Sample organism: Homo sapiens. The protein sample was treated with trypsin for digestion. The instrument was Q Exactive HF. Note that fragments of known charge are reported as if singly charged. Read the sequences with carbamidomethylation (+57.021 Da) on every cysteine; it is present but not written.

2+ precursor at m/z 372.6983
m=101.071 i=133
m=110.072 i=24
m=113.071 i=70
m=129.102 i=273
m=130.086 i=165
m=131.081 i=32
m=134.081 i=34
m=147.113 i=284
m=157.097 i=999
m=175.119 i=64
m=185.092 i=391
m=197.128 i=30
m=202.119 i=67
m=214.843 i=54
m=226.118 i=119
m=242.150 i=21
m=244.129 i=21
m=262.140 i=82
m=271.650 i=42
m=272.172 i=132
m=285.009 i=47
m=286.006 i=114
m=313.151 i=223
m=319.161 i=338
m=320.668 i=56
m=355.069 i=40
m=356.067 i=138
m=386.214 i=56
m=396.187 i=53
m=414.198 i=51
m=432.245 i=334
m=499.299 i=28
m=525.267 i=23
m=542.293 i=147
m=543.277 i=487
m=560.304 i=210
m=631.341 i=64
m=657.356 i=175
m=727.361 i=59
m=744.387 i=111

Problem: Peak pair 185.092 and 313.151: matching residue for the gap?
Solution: Gap 128.059: glutamine (Q), residue mass 128.059.

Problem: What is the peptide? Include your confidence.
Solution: SPQIGDK - 0.99

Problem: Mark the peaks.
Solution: 157.097 = a2 | 543.277 = y5-NH3 | 185.092 = b2 | 319.161 = y3 | 432.245 = y4 | 147.113 = y1 | 129.102 = y1-H2O | 313.151 = b3 | 560.304 = y5 | 657.356 = y6 | 130.086 = y1-NH3 | 542.293 = y5-H2O | 101.071 = Q immonium | 226.118 = PQ internal | 744.387 = parent | 262.140 = y2 | 320.668 = y6-NH3 2+ | 414.198 = QIGD internal | 271.650 = y5-H2O 2+ | 242.150 = QI internal | 244.129 = y2-H2O

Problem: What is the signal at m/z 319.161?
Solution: For m/z 319.161, the assignment is y3: the last 3 residues (GDK), charge 1+.

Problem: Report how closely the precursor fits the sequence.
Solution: The theoretical value, m/z 372.6980, yields a relative error of +0.9 ppm.

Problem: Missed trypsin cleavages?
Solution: No.

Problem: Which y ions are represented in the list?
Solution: y1, y2, y3, y4, y5 and y6.